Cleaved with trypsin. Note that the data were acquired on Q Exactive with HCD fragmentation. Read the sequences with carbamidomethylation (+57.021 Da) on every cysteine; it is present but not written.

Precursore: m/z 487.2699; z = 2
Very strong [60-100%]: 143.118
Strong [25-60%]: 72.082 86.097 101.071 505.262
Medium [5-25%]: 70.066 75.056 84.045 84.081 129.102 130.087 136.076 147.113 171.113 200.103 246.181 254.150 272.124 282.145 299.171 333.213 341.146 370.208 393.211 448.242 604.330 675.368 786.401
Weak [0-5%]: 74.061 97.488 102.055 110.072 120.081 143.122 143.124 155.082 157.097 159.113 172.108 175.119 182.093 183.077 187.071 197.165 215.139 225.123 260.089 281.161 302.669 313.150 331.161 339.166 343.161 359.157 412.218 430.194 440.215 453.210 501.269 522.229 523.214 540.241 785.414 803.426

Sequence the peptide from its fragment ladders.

The uncharged mass of the precursor at m/z 487.2699 (2+) is 972.525 Da.

The y series is read from the C-terminus and starts from water plus a proton (19.018):
y1 147.113: +128.095 = K
y2 246.181: +99.068 = V
y3 333.213: +87.032 = S
y4 448.242: +115.029 = D
y5 505.262: +57.020 = G
y6 604.330: +99.068 = V
y7 675.368: +71.038 = A
y8 803.426: +128.058 = Q
MH+ - last y ion: 170.11 = a gap that could be A + V, or G + L/I

The b ions, taken from the N-terminus, build up from a proton (1.007):
b2 171.113: +170.106 = a gap that could be A + V, or G + L/I
b3 299.171: +128.058 = Q
b4 370.208: +71.037 = A

Partial sequence: [170.106 Da]QAVGDSVK.

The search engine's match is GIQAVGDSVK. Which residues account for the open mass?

Gap 170.106 -> GI (170.106)
Calculated mass 972.524 Da; observed 972.525 Da.

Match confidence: 99%
Explained peaks:
immonium V 72.08
immonium Q-NH3 84.05
immonium K-NH3 84.08
immonium L/I 86.10
immonium Q 101.07
y1-H2O 129.10
y1-NH3 130.09
a2 143.12
y1 147.11
int(VG) 157.10
b2 171.11
int(QA-CO) 172.11
int(QA) 200.10
y2 246.18
int(GDS) 260.09
int(VGD) 272.12
b3-H2O 281.16
b3-NH3 282.15
b3 299.17
y6++ 302.67
y3 333.21
int(AVGD) 343.16
int(VGDS) 359.16
b4 370.21
y8-H2O++ 393.21
y4 448.24
y5 505.26
y6 604.33
y7 675.37
y8-H2O 785.41
y8-NH3 786.40
y8 803.43